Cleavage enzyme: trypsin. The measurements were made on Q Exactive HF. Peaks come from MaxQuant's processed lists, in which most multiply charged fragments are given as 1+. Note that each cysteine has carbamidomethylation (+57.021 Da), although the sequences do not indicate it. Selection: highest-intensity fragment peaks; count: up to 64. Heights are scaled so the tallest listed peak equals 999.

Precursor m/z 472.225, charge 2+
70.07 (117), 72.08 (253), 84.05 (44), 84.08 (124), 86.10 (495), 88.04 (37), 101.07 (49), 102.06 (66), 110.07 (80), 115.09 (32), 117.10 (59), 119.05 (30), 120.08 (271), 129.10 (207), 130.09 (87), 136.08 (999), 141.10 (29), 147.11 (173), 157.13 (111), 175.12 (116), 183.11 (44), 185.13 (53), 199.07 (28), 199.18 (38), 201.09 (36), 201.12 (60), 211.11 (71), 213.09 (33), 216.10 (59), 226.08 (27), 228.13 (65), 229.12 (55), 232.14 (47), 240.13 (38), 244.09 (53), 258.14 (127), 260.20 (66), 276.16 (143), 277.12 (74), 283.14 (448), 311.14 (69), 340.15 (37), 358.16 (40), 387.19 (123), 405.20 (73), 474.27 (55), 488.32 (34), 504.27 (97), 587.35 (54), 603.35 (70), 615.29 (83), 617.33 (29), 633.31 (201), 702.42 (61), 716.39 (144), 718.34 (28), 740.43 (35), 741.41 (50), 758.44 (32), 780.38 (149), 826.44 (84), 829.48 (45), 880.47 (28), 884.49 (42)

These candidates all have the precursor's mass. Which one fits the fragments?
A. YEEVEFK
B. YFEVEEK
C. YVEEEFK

Option B, YFEVEEK. b and y ions matched: 2 for A, 7 for B and 2 for C.

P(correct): 0.99
Annotated peaks: 72.08 -> Imm-V | 84.05 -> Imm-E-H2O | 84.08 -> Imm-K-NH3 | 102.06 -> Imm-E | 120.08 -> Imm-F | 129.10 -> y1-H2O | 130.09 -> y1-NH3 | 136.08 -> Imm-Y | 147.11 -> y1 | 201.12 -> int EV-CO | 211.11 -> int EV-H2O | 229.12 -> int EV | 258.14 -> y2-H2O | 276.16 -> y2 | 277.12 -> int FE | 283.14 -> a2 | 311.14 -> b2 | 340.15 -> int EVE-H2O | 358.16 -> int EVE | 387.19 -> y3-H2O | 405.20 -> y3 | 504.27 -> y4 | 633.31 -> y5 | 780.38 -> y6